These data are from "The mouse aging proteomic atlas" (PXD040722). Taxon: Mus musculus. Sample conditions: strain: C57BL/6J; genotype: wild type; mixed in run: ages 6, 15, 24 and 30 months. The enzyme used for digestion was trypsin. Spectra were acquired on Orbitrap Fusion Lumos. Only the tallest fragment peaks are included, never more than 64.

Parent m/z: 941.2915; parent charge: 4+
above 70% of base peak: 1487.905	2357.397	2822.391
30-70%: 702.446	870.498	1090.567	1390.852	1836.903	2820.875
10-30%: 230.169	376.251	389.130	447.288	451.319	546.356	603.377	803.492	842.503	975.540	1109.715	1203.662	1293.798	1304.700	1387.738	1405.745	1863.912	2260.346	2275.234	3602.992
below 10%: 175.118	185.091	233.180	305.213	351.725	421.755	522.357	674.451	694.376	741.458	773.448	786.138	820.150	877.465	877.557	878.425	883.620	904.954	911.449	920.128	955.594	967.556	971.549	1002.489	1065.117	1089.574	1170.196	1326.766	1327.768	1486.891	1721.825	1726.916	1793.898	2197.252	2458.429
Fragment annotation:
internal PS: 185.091
cleaved tag: 305.213
b1: 376.251
internal TGN(deam)D: 389.130
b2: 447.288
y1: 451.319
b3: 546.356
b4: 603.377
a5: 674.451
b5: 702.446
internal PPNK(tmtpro): 741.458
internal PNK(tmtpro)E: 773.448
b6: 803.492
y14³⁺: 820.150
b7-H2O: 842.503
internal PPNK(tmtpro)E: 870.498
y2: 883.620
internal PPNK(tmtpro)EP: 967.556
b8: 975.540
b9: 1090.567
y4: 1109.715
y13-H2O²⁺: 1170.196
b10: 1203.662
y6: 1293.798
b11: 1304.700
b12-H2O: 1387.738
y7: 1390.852
b12: 1405.745
y8: 1487.905
y12: 2260.346
b17: 2275.234
y13: 2357.397
y14: 2458.429
Possible identities:
1. (tmtpro)-AAVGVTGN(deam)DITTPPNK(tmtpro)EPPPSPEK(tmtpro)K(tmtpro) - 99%
PTMs: a TMTpro tag on the N-terminus, deamidation on N8, a TMTpro tag on K16, a TMTpro tag on K24 and a TMTpro tag on K25
Share of listed intensity explained: 69%
Bond coverage: 18 of 24
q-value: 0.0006
Measured neutral mass: 3761.137 Da
Order taken from the database: G7-N8, P14-E17, P20-S21, P22-E23